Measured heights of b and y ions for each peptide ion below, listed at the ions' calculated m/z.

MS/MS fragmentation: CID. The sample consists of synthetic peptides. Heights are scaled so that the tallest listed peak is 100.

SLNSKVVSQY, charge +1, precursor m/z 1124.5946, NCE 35
315.166: 1 <b3+>
397.172: 1 <y3+>
402.198: 9 <b4+>
496.240: 1 <y4+>
530.293: 19 <b5+>
595.309: 2 <y5+>
629.362: 74 <b6+>
723.404: 8 <y6+>
728.430: 100 <b7+>
810.436: 11 <y7+>
815.462: 31 <b8+>
924.479: 11 <y8+>
943.521: 76 <b9+>
1037.563: 1 <y9+>

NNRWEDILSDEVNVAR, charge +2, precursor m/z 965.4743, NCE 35
345.224: 2 <y3+>
385.194: 3 <b3+>
459.267: 6 <y4+>
521.259: 3 <b8++>
558.306: 15 <y10++>
558.336: 15 <y5+>
571.274: 6 <b4+>
615.820: 4 <y11++>
622.289: 6 <b10++>
680.341: 7 <y12++>
686.810: 2 <b11++>
687.378: 47 <y6+>
700.316: 12 <b5+>
736.344: 6 <b12++>
773.381: 6 <y13++>
793.366: 5 <b13++>
802.405: 10 <y7+>
815.343: 80 <b6+>
842.900: 8 <b14++>
851.431: 11 <y14++>
878.418: 9 <b15++>
889.437: 14 <y8+>
908.453: 13 <y15++>
928.427: 20 <b7+>
1002.521: 15 <y9+>
1041.511: 10 <b8+>
1115.605: 100 <y10+>
1128.543: 2 <b9+>
1230.632: 17 <y11+>
1243.570: 43 <b10+>
1359.675: 7 <y12+>
1372.613: 9 <b11+>
1471.681: 4 <b12+>
1545.754: 11 <y13+>
1585.724: 2 <b13+>
1684.792: 5 <b14+>
1755.830: 10 <b15+>

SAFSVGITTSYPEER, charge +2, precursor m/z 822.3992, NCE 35
304.162: 7 <y2+>
306.145: 1 <b3+>
393.177: 2 <b4+>
433.204: 2 <y3+>
441.204: 1 <y7++>
491.727: 1 <y8++>
492.245: 5 <b5+>
530.257: 100 <y4+>
548.269: 1 <y9++>
549.267: 5 <b6+>
576.780: 1 <y10++>
626.314: 4 <y11++>
662.351: 13 <b7+>
669.830: 6 <y12++>
693.320: 66 <y5+>
743.365: 6 <y13++>
763.398: 10 <b8+>
780.352: 40 <y6+>
864.446: 4 <b9+>
881.400: 34 <y7+>
951.478: 11 <b10+>
982.448: 79 <y8+>
1095.532: 13 <y9+>
1114.542: 11 <b11+>
1152.553: 63 <y10+>
1211.594: 1 <b12+>
1251.622: 7 <y11+>
1338.654: 3 <y12+>
1340.637: 2 <b13+>
1469.679: 1 <b14+>
1485.722: 1 <y13+>

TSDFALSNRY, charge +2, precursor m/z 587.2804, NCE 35
182.081: 5 <y1+>
189.087: 4 <b2+>
304.114: 14 <b3+>
338.182: 5 <y2+>
362.193: 1 <y6++>
435.727: 1 <y7++>
451.182: 13 <b4+>
452.225: 31 <y3+>
493.241: 8 <y8++>
496.743: 82 <b9++>
522.219: 34 <b5+>
536.757: 2 <y9++>
539.257: 100 <y4+>
635.304: 39 <b6+>
652.341: 70 <y5+>
722.336: 10 <b7+>
723.378: 47 <y6+>
836.378: 1 <b8+>
870.447: 14 <y7+>
985.474: 19 <y8+>
992.480: 10 <b9+>
1072.506: 1 <y9+>

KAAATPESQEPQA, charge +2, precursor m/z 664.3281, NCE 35
200.139: 2 <b2+>
218.114: 2 <y2+>
271.176: 2 <b3+>
315.166: 50 <y3+>
342.214: 8 <b4+>
443.261: 40 <b5+>
444.209: 12 <y4+>
507.249: 1 <b10++>
540.314: 1 <b6+>
555.775: 2 <b11++>
572.267: 4 <y5+>
619.804: 23 <b12++>
669.357: 2 <b7+>
756.389: 4 <b8+>
788.342: 1 <y7+>
884.447: 18 <b9+>
885.395: 70 <y8+>
986.443: 12 <y9+>
1013.490: 100 <b10+>
1057.480: 4 <y10+>
1110.543: 3 <b11+>
1128.517: 3 <y11+>
1199.554: 1 <y12+>